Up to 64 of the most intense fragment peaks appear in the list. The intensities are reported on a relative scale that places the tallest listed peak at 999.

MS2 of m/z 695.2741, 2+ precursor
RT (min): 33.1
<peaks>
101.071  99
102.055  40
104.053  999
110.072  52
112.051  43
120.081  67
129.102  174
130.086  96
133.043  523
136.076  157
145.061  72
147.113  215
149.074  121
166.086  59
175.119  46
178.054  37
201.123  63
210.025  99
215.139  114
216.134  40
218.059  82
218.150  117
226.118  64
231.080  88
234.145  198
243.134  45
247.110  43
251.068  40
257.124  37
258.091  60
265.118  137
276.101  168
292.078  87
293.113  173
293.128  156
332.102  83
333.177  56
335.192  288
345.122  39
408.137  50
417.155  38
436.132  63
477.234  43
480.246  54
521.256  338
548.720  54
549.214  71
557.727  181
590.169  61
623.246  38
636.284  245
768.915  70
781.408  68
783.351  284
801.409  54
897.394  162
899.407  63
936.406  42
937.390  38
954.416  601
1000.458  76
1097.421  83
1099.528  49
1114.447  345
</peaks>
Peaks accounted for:
ion	m/z
y1 +K	147.113
y2 +S	234.145
y3 +T	335.192
y5 +GE	521.256
y6 +D	636.284
y7 +F	783.351
y8 +N	897.394
y9 +G	954.416
y10 +C[Carbamidomethyl]	1114.447
y10²⁺	557.727
y11²⁺ +M	623.246
b2 +SG	145.061
b3 +M	276.101
b4 +C[Carbamidomethyl]	436.132
y1-H2O	129.102
y1-NH3	130.086
y2-H2O	216.134
y9-H2O	936.406
y9-NH3	937.390
y10-NH3	1097.421
y10-H2O²⁺	548.720
y10-NH3²⁺	549.214
b3-H2O	258.091
b6-NH3	590.169
a4	408.137
C[Carbamidomethyl]G internal	218.059
MC[Carbamidomethyl] internal	292.078
C[Carbamidomethyl]GN internal	332.102
imm(E)	102.055
imm(M)	104.053
imm(F)	120.081
imm(C(cam))	133.043
Peptide: SGMC[Carbamidomethyl]GNFDGETSK
ID confidence: 0.99
Calculated mass: 1388.5337 Da
Bond coverage: 10 of 12
From protein: Uncharacterized protein (PLOB_00033580, A0ABN8NZN7)
Measured neutral mass: 1388.534 Da
Termini: one end was not made by the enzyme

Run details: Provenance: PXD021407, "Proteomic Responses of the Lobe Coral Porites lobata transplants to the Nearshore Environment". Sample source (organism): Porites lobata. Reciprocal transplant experiment with lobe coral colonies from a polluted nearshore site and a less polluted offshore site, testing whether the populations are locally adapted. Fragments of three colonies per population were back- or cross-transplanted for 30 days (4 origin-by-site treatments) and the coral host proteome was compared. Digest: trypsin. Measured on Q Exactive (HCD).